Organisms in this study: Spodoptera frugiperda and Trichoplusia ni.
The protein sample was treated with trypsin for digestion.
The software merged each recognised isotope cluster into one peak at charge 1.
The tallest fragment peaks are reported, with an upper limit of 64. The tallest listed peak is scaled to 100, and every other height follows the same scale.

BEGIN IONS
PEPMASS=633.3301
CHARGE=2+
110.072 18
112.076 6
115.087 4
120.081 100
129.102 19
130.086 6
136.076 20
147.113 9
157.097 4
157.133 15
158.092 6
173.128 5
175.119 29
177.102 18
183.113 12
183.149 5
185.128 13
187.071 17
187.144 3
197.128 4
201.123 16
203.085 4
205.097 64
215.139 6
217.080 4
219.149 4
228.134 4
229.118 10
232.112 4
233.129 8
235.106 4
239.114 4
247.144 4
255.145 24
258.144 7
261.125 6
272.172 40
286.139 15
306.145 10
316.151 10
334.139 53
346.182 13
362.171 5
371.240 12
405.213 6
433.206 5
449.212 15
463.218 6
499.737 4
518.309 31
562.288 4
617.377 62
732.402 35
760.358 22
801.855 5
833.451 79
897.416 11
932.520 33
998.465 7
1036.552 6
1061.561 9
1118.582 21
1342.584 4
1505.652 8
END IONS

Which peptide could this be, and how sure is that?
FGEVTDVFVPR - near certain, 99%

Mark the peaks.
120.081	Imm-F
158.092	y1-NH3
173.128	int(VT-CO)
175.119	y1
177.102	a2
183.113	int(VT-H2O)
187.071	int(GE)
197.128	int(VP)
201.123	int(VT)
205.097	b2
217.080	int(TD)
219.149	int(VF-CO)
229.118	int(EV)
247.144	int(VF)
255.145	y2-NH3
272.172	y2
286.139	int(GEV)
306.145	a3
316.151	int(VTD)
334.139	b3
362.171	int(DVF)
371.240	y3
405.213	a4
433.206	b4
463.218	int(TDVF)
518.309	y4
617.377	y5
732.402	y6
833.451	y7
932.520	y8
1061.561	y9
1118.582	y10

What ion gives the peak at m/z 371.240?
You are looking at y3 at m/z 371.240, which corresponds to the last 3 residues (VPR), charge 1+.